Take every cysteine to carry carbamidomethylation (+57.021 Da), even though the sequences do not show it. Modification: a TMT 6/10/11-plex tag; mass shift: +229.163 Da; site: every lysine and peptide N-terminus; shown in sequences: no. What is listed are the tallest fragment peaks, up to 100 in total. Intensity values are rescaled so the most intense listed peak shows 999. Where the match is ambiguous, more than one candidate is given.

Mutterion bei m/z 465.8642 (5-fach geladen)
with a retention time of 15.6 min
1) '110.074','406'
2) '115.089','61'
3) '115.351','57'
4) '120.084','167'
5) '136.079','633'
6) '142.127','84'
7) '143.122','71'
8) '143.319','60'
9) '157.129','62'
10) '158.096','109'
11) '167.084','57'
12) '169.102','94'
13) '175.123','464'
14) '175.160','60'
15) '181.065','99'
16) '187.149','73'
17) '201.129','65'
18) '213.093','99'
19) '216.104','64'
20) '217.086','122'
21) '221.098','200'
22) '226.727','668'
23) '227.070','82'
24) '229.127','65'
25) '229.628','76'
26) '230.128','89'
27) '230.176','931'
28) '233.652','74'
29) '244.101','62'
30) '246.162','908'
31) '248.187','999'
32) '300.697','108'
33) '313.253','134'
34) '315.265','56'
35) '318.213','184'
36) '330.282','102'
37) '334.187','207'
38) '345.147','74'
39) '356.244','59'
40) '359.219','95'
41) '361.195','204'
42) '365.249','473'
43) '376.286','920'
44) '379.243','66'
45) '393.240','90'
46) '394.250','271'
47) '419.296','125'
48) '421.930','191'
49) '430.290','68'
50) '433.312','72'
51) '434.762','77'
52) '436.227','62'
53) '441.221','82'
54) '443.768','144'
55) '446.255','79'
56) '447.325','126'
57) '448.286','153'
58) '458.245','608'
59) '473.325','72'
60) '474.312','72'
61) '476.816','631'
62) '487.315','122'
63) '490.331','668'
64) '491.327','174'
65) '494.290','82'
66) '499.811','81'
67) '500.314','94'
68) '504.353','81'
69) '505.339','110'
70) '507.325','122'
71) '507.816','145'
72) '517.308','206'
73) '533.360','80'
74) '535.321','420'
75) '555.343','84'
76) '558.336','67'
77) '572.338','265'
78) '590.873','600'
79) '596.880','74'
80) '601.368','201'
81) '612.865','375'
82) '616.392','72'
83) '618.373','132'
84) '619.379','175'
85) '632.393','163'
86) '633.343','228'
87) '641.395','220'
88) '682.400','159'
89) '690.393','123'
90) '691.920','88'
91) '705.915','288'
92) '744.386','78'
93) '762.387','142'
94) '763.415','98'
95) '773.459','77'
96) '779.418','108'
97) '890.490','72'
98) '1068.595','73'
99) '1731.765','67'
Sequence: IKHDIDTETQDIPDAR (0.99)
Molecular formula: C94[13C]8H167N25[15N]2O34 | Calculated monoisotopic mass: 2324.2378 Da | Precursor mass error: +20.1 ppm | Explained intensity: 34% | Bond coverage: 10 of 15 | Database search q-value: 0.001 | Neutral mass: 2324.285 Da | Order not fixed by the main ion series: I1-H3, T9-I12
Peak identities: 110.074 = imm H; 158.096 = y1-NH3; 175.123 = y1; 229.628 = y4++; 230.176 = cleaved tag; 246.162 = y2; 315.265 = a1; 318.213 = b4+++; 345.147 = int TQD; 361.195 = y3; 394.250 = b6+++; 419.296 = b3++; 441.221 = y4-NH3; 458.245 = y4; 476.816 = b4++; 533.360 = b5++; 590.873 = b6++; 632.393 = b7-H2O++; 641.395 = b7++; 705.915 = b8++

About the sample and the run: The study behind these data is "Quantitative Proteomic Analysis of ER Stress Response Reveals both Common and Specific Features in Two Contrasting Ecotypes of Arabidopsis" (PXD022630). The sample under study is from Arabidopsis thaliana. Conditions of this sample: material: whole seedlings. The peptides result from digestion with trypsin. Instrument used: Q Exactive. Fragmentation used: HCD.